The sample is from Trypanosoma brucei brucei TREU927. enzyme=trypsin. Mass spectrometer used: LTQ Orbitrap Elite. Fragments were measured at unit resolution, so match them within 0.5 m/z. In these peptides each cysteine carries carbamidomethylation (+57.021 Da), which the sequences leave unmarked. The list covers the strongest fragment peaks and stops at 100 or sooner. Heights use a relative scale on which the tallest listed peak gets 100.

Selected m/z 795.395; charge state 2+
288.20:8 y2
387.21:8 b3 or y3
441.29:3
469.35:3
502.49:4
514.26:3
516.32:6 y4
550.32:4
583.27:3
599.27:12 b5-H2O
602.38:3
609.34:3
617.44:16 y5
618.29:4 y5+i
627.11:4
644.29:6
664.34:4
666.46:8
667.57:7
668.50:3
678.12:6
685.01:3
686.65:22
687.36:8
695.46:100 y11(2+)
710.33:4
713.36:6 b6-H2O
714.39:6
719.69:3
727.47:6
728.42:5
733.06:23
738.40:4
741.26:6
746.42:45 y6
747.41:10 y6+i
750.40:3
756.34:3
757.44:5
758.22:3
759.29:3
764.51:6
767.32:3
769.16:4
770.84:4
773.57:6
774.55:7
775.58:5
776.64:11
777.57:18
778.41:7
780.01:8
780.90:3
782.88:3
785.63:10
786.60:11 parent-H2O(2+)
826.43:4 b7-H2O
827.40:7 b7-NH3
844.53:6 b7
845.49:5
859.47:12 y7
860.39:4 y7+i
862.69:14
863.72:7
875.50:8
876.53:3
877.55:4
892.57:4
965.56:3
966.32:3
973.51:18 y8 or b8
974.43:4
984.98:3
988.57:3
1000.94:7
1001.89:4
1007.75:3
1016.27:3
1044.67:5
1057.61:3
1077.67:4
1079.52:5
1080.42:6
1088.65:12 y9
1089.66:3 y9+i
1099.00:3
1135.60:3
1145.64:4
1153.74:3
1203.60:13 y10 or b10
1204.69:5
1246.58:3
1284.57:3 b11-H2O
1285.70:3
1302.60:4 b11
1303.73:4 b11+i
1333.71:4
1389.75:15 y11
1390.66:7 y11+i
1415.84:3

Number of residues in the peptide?
It contains 13 residues.

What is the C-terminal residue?
R, that is, arginine.

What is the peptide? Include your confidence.
* TVWDDNIETEVLR | 99%

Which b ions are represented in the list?
b7 and b11.

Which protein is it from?
Uncharacterized protein (Tb10.6k15.2510, Q38AG1), residues 225 to 237.